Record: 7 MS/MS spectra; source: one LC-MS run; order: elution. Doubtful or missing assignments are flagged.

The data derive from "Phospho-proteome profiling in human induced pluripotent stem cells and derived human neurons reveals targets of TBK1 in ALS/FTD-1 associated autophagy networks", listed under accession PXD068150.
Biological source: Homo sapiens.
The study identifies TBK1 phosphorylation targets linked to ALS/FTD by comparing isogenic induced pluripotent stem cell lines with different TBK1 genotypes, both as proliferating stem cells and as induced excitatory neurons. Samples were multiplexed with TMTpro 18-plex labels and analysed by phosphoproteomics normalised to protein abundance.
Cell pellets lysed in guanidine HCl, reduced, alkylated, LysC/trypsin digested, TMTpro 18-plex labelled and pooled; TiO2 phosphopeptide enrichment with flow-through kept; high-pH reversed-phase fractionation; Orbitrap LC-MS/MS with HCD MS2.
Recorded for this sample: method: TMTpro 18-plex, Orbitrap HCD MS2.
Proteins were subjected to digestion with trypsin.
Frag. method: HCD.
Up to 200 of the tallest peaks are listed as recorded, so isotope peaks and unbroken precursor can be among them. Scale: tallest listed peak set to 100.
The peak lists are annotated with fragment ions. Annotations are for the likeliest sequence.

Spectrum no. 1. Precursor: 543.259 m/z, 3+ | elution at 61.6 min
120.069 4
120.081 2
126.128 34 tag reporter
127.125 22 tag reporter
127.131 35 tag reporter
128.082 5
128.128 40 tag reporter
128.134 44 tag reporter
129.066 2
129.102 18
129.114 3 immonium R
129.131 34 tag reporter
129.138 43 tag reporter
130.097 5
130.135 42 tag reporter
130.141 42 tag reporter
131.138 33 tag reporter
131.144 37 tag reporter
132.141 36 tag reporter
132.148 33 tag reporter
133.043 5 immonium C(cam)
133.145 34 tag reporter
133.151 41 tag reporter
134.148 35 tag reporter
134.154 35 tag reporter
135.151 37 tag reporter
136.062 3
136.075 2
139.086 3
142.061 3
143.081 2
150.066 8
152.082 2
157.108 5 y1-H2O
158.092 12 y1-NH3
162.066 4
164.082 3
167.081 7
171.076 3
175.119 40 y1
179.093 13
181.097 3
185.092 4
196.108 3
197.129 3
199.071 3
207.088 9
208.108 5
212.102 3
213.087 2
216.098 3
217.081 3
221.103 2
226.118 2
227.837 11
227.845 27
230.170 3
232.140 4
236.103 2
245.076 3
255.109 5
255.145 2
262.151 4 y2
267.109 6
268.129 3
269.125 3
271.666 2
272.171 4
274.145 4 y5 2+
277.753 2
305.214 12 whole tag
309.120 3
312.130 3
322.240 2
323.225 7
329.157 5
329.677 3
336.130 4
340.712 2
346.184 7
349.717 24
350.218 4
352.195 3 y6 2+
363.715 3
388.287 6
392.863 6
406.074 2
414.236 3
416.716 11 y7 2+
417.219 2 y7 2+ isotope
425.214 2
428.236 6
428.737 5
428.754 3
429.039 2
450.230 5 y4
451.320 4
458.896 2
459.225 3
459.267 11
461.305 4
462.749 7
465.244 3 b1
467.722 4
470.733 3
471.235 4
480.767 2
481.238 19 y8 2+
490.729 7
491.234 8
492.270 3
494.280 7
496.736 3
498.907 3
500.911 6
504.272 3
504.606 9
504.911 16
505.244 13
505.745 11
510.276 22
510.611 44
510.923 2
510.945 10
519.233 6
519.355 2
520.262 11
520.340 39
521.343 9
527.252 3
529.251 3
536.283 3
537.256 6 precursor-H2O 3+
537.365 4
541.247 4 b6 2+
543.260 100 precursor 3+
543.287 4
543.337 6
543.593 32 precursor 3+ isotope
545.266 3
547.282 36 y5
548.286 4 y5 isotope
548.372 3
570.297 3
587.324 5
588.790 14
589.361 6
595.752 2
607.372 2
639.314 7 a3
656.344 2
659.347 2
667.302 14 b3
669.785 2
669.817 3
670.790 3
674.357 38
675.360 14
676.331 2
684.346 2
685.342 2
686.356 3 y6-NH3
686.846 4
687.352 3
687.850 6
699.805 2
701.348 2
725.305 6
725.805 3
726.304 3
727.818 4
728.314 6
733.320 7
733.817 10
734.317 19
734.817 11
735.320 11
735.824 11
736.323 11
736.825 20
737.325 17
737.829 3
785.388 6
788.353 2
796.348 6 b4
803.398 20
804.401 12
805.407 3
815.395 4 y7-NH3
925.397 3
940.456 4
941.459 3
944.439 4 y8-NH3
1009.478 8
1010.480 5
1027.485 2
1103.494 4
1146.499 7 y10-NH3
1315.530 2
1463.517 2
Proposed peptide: (tmtpro)-C(cam)SDEERPSTSR, 0.99
Calculated monoisotopic mass: 1626.7592 Da; Matched intensity: 51%; Precursor neutral mass: 1626.755 Da

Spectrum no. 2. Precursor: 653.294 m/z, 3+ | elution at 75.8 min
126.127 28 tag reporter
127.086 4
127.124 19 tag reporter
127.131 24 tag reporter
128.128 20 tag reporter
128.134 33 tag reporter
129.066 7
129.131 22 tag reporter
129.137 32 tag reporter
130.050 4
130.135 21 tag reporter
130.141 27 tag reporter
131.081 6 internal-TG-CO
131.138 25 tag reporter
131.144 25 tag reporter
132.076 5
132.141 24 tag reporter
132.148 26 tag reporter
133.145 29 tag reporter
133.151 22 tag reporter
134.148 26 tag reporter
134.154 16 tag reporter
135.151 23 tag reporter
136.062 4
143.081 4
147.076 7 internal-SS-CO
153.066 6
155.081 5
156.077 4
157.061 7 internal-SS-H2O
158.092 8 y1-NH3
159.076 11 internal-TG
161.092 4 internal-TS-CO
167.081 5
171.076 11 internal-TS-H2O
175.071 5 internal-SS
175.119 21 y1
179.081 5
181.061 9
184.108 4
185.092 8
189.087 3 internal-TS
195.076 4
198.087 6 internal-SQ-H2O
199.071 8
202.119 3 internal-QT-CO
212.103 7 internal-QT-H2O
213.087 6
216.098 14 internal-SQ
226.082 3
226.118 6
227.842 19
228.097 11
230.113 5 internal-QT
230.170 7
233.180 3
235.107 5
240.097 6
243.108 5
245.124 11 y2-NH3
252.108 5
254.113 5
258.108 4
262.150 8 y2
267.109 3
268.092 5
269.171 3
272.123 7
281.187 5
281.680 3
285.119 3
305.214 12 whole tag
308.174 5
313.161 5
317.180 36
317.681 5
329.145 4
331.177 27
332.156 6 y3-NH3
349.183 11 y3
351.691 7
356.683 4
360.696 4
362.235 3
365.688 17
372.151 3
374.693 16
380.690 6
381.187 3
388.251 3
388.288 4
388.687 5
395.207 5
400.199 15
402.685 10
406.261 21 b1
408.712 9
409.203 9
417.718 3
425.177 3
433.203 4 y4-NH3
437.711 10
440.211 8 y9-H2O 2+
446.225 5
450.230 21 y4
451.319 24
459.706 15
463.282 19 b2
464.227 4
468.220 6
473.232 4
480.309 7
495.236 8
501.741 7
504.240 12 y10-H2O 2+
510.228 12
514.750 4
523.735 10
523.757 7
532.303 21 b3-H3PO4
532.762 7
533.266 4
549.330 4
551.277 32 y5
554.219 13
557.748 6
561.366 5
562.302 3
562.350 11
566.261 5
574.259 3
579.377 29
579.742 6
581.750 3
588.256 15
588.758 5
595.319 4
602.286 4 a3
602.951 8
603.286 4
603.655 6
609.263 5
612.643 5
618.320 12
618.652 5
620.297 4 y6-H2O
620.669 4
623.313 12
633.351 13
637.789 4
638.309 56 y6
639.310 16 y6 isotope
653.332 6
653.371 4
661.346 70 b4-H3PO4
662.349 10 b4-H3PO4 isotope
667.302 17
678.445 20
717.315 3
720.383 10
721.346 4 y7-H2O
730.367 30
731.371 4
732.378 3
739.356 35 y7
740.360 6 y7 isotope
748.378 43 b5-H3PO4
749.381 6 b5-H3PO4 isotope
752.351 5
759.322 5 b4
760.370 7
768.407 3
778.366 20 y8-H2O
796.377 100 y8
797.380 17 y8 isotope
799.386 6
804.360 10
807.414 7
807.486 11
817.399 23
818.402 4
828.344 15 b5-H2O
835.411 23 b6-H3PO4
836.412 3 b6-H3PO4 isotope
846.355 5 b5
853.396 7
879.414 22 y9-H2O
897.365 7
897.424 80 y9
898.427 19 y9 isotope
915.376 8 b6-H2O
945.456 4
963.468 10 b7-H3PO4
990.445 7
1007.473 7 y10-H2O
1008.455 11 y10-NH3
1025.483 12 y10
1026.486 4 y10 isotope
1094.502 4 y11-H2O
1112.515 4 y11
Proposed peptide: (tmtpro)-TGS(ph)ESSQTGTSTTSSR, 0.99
Calculated monoisotopic mass: 1956.8598 Da; Matched intensity: 59%; Precursor neutral mass: 1956.860 Da

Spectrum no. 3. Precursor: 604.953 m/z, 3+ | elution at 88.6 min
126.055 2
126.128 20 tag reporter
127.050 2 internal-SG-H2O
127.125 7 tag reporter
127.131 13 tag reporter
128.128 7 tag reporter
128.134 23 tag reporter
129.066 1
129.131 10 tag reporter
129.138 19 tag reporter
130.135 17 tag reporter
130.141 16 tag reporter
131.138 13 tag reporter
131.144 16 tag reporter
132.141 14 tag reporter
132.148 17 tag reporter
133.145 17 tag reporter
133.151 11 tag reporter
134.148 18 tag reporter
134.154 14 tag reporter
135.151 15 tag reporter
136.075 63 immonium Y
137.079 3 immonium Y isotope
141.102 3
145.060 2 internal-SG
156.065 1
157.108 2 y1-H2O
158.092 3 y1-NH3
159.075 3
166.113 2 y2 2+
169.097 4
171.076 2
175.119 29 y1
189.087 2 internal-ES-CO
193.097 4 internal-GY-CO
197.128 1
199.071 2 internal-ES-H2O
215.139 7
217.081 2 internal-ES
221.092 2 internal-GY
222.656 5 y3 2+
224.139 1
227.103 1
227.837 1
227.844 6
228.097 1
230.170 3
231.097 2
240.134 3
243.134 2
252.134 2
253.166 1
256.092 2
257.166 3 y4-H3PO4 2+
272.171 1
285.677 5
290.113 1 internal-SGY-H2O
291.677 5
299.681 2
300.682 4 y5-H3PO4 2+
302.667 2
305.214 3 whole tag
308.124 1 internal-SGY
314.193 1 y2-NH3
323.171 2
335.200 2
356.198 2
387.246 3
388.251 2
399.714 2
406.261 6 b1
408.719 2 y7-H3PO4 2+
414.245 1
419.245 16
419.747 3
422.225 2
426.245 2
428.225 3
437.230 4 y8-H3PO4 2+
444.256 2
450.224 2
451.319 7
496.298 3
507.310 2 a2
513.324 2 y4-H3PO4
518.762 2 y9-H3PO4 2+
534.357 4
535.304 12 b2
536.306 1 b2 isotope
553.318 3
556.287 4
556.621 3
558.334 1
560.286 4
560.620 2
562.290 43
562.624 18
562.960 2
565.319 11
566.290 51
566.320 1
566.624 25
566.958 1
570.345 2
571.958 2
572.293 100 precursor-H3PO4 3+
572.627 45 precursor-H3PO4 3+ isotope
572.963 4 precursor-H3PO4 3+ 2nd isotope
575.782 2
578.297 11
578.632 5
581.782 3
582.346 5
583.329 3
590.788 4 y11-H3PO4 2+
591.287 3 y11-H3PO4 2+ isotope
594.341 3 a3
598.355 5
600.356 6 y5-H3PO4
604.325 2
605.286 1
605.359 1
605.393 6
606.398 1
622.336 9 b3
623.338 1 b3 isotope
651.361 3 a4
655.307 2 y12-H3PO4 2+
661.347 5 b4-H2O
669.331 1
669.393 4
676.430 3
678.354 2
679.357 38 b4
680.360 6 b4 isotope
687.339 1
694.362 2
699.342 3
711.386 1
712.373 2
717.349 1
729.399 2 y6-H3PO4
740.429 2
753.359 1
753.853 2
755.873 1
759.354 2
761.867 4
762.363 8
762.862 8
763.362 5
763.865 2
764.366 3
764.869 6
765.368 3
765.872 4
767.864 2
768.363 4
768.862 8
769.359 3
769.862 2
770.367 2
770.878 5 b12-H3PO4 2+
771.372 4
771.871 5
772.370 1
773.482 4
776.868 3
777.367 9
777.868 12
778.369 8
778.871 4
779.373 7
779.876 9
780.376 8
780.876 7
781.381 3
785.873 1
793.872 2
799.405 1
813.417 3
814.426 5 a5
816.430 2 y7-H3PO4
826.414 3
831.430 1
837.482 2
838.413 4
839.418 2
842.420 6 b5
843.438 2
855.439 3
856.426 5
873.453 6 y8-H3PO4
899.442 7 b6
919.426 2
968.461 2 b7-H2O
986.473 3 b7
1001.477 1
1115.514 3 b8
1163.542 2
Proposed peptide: (tmtpro)-TESGYGSESS(ph)LRR, 0.85 / (tmtpro)-TESGYGSES(ph)SLRR, 0.10
Localization is not certain.
Calculated monoisotopic mass: 1811.8376 Da; Matched intensity: 56%; Precursor neutral mass: 1811.837 Da

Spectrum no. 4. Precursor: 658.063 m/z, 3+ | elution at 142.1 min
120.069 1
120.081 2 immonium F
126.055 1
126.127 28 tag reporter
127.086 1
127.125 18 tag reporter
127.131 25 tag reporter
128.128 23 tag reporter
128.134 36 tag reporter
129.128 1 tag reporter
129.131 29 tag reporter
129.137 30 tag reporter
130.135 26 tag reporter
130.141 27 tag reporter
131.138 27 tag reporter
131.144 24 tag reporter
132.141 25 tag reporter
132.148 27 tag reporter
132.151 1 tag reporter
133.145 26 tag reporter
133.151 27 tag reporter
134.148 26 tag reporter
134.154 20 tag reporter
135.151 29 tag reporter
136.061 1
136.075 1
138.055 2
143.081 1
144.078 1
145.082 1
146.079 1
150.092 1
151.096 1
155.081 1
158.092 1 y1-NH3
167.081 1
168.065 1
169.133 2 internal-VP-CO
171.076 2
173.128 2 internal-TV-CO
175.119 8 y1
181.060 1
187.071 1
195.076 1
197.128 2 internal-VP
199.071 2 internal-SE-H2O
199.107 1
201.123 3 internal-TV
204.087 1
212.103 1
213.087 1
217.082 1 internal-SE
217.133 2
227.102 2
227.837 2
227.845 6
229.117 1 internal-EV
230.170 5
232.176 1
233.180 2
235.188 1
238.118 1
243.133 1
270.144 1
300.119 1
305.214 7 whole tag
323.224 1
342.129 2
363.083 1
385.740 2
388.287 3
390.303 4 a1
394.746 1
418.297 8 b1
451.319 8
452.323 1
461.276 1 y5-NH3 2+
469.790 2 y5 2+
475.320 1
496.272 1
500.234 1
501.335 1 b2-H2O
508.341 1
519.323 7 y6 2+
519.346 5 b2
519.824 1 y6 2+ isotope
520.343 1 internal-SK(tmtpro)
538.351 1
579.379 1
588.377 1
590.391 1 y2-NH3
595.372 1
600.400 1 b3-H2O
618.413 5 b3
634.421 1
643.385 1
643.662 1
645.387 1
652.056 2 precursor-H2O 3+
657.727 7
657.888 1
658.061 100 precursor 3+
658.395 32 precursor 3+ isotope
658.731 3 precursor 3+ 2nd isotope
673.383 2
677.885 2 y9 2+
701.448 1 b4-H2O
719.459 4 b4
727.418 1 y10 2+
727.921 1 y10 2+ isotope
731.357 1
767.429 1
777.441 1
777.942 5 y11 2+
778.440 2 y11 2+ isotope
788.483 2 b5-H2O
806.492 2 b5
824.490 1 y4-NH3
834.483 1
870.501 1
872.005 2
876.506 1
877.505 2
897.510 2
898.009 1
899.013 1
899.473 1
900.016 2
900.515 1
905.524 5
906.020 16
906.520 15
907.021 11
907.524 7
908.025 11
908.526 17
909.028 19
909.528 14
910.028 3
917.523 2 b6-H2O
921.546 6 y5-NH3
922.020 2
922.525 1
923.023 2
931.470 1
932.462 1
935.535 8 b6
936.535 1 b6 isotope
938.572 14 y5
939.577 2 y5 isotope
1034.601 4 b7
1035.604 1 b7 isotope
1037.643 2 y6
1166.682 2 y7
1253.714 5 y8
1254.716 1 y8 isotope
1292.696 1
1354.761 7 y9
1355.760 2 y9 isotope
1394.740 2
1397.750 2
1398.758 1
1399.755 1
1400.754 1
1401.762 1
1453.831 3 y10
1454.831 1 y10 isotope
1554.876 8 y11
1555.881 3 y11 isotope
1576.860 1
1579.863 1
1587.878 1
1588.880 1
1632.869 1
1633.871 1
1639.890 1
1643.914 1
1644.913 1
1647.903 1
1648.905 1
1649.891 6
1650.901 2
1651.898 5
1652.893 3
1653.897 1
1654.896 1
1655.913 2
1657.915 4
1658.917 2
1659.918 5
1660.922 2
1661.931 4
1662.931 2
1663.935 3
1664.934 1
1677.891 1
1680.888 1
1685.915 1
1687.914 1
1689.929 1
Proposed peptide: (tmtpro)-ITVTSEVPFSK(tmtpro)R, 0.99
Calculated monoisotopic mass: 1971.1650 Da; Matched intensity: 72%; Precursor neutral mass: 1971.167 Da

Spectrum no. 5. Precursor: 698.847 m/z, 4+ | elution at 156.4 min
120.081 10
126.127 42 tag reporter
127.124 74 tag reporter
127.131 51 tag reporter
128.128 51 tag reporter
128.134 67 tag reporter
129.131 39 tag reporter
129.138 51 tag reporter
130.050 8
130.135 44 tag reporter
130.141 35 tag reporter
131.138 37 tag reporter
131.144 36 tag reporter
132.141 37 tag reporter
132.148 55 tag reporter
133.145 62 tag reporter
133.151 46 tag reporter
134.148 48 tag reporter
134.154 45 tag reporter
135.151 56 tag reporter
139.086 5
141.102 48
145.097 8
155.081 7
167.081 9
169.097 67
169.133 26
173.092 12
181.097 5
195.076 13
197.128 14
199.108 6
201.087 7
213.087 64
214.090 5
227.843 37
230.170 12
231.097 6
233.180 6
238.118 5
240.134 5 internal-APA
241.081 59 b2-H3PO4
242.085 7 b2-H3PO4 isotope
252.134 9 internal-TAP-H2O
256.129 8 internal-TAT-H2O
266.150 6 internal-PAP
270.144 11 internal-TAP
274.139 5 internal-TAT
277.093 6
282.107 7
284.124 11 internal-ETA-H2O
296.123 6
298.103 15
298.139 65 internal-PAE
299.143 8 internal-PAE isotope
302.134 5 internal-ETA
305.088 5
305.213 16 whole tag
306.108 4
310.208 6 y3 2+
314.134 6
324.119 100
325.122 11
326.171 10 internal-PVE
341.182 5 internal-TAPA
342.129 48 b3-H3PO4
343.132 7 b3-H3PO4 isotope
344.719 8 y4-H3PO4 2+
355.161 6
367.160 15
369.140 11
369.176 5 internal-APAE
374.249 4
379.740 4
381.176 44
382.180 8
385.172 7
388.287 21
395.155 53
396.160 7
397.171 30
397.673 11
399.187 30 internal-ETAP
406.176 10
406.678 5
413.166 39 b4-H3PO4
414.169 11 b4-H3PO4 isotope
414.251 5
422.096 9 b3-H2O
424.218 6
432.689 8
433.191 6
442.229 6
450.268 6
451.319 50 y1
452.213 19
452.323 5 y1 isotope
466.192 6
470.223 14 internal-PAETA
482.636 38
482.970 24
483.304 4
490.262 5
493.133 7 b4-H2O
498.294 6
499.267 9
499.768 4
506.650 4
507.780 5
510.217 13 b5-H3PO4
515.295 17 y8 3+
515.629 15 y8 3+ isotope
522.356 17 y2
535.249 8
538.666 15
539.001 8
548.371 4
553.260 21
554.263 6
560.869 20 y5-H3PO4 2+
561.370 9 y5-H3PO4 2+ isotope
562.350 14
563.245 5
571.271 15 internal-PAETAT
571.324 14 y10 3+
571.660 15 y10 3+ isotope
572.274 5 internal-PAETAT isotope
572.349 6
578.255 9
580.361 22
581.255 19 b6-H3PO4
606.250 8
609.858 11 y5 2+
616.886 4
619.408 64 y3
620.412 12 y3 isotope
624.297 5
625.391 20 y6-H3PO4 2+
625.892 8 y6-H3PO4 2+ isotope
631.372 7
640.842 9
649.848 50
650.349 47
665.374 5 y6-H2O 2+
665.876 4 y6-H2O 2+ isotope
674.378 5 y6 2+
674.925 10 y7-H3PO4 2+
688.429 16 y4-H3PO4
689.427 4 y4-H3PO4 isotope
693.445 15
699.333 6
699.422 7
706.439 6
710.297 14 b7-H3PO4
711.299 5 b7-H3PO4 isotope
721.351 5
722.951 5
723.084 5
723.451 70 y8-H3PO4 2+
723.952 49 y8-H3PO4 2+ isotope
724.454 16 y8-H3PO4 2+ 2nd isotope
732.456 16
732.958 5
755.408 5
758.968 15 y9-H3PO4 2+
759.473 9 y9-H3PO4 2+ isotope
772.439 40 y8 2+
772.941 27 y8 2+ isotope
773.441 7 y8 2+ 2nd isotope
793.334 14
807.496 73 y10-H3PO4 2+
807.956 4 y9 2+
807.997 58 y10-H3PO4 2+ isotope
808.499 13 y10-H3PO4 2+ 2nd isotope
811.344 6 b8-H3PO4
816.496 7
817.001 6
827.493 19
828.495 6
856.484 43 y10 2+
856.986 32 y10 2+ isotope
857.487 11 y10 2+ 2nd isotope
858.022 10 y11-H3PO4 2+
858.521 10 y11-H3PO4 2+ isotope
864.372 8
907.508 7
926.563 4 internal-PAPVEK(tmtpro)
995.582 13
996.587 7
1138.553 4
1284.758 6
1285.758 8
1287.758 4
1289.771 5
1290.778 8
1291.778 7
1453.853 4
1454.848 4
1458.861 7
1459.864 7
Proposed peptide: (ac)-S(ph)ETAPAETATPAPVEK(tmtpro)S(ph)PAK(tmtpro), 0.95
Calculated monoisotopic mass: 2791.3579 Da; Matched intensity: 61%; Precursor neutral mass: 2791.359 Da

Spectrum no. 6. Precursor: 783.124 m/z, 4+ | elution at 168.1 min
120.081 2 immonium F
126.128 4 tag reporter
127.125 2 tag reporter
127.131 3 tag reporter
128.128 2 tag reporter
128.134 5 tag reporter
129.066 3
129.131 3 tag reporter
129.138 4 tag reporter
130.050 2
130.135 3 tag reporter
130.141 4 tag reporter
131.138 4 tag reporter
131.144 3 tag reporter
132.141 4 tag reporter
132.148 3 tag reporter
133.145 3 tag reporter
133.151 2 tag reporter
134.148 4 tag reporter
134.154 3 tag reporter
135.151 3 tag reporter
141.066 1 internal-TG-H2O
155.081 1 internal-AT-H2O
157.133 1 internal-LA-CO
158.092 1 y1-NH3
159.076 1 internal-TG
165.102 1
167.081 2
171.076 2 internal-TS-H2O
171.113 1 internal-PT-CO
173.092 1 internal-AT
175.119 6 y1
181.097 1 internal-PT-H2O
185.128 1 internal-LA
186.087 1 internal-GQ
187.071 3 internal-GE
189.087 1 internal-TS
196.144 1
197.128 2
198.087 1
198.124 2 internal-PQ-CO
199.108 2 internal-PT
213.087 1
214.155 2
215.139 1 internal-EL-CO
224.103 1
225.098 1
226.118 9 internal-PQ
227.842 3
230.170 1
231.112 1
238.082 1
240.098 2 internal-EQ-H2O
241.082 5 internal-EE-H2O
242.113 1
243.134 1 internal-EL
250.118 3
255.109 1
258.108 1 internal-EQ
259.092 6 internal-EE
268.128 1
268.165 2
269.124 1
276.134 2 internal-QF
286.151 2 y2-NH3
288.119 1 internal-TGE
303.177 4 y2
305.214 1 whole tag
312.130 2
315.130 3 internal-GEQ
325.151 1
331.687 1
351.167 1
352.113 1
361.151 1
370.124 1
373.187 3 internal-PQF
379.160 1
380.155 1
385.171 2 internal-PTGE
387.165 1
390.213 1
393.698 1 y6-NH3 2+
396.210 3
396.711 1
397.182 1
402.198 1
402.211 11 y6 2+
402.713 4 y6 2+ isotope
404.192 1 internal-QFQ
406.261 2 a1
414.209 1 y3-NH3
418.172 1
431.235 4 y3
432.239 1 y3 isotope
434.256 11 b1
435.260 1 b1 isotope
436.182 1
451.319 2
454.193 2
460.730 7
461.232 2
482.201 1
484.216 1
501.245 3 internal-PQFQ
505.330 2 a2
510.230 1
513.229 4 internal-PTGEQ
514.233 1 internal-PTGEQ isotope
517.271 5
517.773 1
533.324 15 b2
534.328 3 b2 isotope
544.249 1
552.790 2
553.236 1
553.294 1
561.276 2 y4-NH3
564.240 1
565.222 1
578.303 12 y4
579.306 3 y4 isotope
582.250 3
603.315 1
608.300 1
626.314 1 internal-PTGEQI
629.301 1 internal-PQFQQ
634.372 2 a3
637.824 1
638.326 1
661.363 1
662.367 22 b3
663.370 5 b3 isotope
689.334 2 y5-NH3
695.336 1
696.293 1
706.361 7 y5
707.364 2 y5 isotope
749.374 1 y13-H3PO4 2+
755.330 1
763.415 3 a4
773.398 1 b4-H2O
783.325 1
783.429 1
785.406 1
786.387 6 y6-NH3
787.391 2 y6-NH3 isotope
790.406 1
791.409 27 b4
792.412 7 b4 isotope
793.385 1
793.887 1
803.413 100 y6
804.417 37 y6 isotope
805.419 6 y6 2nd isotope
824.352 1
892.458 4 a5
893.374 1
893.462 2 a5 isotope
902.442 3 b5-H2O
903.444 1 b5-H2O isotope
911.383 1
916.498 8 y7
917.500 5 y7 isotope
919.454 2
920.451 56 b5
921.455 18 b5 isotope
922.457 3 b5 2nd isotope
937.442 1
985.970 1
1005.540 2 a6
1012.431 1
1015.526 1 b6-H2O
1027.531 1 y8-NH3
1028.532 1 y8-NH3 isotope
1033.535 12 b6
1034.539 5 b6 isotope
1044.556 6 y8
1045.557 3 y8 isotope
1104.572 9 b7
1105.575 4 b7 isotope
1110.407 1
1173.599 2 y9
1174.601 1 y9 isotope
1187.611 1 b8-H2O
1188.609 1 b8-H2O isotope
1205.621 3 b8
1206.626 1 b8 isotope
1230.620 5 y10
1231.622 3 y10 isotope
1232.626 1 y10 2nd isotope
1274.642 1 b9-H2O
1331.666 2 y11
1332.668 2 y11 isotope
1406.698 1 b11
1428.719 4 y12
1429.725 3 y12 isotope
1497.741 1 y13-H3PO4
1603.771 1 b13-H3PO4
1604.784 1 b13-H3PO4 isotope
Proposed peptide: (tmtpro)-EVEEELATSGGQS(ph)PTGEQIPQFQQR, 0.95
Calculated monoisotopic mass: 3128.4624 Da; Matched intensity: 86%; Precursor neutral mass: 3128.467 Da

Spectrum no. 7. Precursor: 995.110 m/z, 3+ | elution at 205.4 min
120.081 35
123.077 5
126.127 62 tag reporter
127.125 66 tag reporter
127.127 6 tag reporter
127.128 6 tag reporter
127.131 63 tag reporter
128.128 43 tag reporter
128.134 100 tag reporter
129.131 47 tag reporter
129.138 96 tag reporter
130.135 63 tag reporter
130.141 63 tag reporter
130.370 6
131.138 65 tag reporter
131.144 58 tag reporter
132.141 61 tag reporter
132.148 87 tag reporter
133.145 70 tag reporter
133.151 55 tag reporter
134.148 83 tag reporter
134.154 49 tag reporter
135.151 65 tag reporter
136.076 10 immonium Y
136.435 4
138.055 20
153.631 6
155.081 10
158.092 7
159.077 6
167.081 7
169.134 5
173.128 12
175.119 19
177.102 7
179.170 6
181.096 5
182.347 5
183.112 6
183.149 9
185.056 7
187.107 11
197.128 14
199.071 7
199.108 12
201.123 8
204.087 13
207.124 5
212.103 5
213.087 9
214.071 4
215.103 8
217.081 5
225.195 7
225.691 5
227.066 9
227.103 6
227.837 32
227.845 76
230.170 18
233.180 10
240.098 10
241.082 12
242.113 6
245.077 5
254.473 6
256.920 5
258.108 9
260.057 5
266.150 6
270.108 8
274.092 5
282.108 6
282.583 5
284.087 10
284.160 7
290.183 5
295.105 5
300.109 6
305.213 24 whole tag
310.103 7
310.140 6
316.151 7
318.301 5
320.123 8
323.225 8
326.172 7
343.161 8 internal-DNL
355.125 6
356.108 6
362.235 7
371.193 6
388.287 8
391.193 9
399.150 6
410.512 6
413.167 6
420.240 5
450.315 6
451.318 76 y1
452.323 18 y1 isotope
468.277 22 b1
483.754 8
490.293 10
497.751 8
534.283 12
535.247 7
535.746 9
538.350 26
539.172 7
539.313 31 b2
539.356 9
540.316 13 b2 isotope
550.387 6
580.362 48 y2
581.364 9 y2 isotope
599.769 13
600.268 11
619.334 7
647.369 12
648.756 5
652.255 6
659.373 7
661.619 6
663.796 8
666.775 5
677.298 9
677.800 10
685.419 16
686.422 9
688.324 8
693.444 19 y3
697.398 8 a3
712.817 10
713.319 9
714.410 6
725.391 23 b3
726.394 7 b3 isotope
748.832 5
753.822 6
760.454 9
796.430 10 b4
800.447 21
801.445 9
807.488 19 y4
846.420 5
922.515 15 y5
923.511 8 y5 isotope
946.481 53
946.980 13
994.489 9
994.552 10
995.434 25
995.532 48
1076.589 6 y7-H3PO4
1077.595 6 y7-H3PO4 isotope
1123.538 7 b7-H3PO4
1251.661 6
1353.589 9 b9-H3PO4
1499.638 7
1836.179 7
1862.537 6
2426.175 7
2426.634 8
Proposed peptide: (tmtpro)-YAWAS(ph)EEDDASSLT(ph)ADNLEK(tmtpro), 0.60 / (tmtpro)-YAWAS(ph)EEDDASS(ph)LTADNLEK(tmtpro), 0.20 / (tmtpro)-YAWAS(ph)EEDDAS(ph)SLTADNLEK(tmtpro), 0.15
Localization is not certain.
Precursor neutral mass: 2982.308 Da